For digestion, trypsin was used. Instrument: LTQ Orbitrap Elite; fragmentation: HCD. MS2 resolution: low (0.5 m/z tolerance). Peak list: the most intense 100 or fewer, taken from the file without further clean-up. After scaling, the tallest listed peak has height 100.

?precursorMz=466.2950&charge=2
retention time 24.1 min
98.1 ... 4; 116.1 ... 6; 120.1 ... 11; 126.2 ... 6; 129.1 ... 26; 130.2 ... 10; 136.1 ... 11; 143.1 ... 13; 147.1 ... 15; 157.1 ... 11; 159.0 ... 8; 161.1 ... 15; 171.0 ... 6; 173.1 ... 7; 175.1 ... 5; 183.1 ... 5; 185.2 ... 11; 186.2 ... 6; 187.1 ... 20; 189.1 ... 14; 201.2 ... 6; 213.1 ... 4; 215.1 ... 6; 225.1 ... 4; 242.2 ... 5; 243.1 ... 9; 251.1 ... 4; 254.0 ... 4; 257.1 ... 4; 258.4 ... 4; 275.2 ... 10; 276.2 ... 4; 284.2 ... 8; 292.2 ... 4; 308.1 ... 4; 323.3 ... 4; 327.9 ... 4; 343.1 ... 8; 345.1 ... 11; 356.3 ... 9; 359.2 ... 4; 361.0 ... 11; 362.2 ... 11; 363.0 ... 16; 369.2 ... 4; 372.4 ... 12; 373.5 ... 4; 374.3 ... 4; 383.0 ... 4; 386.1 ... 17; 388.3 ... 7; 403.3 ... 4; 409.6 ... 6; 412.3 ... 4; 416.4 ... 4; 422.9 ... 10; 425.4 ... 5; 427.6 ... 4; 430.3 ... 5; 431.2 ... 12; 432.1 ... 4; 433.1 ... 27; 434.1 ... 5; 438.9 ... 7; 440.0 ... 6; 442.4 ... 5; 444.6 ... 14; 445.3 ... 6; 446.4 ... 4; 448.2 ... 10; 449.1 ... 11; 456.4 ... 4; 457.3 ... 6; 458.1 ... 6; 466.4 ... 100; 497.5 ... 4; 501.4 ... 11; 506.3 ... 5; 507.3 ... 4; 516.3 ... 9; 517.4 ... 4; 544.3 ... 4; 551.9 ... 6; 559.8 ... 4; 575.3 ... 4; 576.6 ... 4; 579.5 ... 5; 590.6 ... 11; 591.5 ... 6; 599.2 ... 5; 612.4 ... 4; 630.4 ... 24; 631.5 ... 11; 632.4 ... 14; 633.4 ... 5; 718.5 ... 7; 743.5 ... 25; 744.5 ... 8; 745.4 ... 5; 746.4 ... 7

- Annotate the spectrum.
  y1 +K = 147.1; y2 +K = 275.2; y3 +L = 388.3; y4 +L = 501.4; y5 +E = 630.4; y6 +I = 743.5; y6 2+ = 372.4; y7 2+ +T = 422.9; b2 +ST = 189.1; b4 +IE = 431.2; b5 +L = 544.3; y1-H2O = 129.1; y5-H2O = 612.4; b2-H2O = 171.0; b3-H2O = 284.2; a2 = 161.1; prec-H2O 2+ = 457.3; b4 M+1 = 432.1; y5 M+1 = 631.5; y6 M+1 = 744.5

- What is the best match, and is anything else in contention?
  STIELLKK (very high)

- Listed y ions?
  y1, y2, y3, y4, y5, y6 and y7.

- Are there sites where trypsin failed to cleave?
  1 in total, after K7.

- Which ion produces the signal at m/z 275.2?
  At m/z 275.2 the ion is y2, which denotes the last 2 residues (KK), charge 1+.